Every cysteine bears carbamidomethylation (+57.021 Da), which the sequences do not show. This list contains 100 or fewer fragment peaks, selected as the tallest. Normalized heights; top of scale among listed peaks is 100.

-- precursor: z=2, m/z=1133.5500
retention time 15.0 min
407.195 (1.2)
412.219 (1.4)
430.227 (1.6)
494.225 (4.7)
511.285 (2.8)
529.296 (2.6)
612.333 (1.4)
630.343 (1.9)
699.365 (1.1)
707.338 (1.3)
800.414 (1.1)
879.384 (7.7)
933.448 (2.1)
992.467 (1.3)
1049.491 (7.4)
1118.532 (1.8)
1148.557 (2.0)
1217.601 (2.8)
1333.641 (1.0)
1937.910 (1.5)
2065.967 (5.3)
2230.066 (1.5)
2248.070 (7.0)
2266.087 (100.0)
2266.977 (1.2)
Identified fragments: 407.195 (y3 +MEK), 494.225 (y4 +S), 707.338 (y6 +NV), 879.384 (y8 +GD), 992.467 (y9 +I), 1049.491 (y10 +G), 1148.557 (y11 +V), 1333.641 (y13 +GQ), 1937.910 (y19), 2065.967 (y21 +GA), 430.227 (b5), 529.296 (b6 +V), 630.343 (b7 +T), 933.448 (b10 +STN[+0.9840]), 1118.532 (b12 +GQ), 1217.601 (b13 +V), 412.219 (b5-H2O), 511.285 (b6-H2O), 612.333 (b7-H2O), 699.365 (b8-H2O), 800.414 (b9-H2O), 2266.087 (parent)
Interpretation: TVGATVTSTN[+0.9840]GQVGIGDNVSMEK (99%)
Modified residues: deamidation on N10; Explained intensity: 94%; Bonds covered: 13 of 22; Neutral mass: 2265.085 Da

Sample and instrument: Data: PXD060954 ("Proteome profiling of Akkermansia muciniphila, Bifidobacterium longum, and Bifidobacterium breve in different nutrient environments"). Sample from Akkermansia muciniphila ATCC BAA-835. Sample details: strain: ATCC BAA-835; treatment: monoculture; medium: BHI base medium; material: cell pellet; time: 24 h. Digestion protease: trypsin. MS/MS acquired on timsTOF Pro.